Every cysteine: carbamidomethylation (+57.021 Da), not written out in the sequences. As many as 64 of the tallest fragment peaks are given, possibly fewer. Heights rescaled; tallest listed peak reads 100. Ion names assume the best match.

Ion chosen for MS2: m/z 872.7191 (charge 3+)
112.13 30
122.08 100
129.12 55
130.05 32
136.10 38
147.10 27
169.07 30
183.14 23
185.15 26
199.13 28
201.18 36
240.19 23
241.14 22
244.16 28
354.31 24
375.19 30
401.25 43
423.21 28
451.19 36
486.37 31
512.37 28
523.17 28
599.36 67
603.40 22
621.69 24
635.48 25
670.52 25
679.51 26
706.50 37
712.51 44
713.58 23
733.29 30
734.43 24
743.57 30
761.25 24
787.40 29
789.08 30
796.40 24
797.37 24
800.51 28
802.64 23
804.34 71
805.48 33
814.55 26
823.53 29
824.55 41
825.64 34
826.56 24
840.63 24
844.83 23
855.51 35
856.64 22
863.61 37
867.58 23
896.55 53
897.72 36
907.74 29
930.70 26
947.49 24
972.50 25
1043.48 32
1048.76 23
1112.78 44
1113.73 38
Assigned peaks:
147.10,y1 +K
375.19,y3 +LD
512.37,y4 +H
599.36,y5 +S
712.51,y6 +I
1112.78,y10
621.69,y11++ +E
1048.76,y21++
354.31,b3 +DTH
733.29,b6 +S[+79.9663]PD
804.34,b7 +A
451.19,b8++ +P
972.50,b9 +A
1043.48,b10 +A
796.40,b16++
129.12,y1-H2O
199.13,b2-H2O
423.21,b4-H3PO4
679.51,b14-H2O++
787.40,y15++ or b16-H2O++
896.55,y8 or b18++
713.58,y6 iso1
805.48,b7 iso1
1113.73,y10 iso1
First choice: DTHS[+79.9663]PDAPAASGTSESEALISHLDK (90%) / DT[+79.9663]HSPDAPAASGTSESEALISHLDK (5%)
These differ only in where the modification sits.
Precursor error: -1.3 ppm
Share of listed intensity explained: 41%
Cleavages seen: 15 of 24
Source protein: Protein prune homolog 2 (PRUNE2, Q8WUY3)
Residues: 1261-1285
Taxon: Homo sapiens
Precursor neutral mass: 2615.135 Da

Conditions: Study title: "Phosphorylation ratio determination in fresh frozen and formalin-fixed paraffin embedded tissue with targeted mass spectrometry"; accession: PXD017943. The sample was taken from Homo sapiens. The sample: material: formalin-fixed paraffin-embedded brain tissue; clinical group: normal brain. Measured on Orbitrap Fusion Lumos. Fragment masses are of low resolution, good to about 0.5 m/z.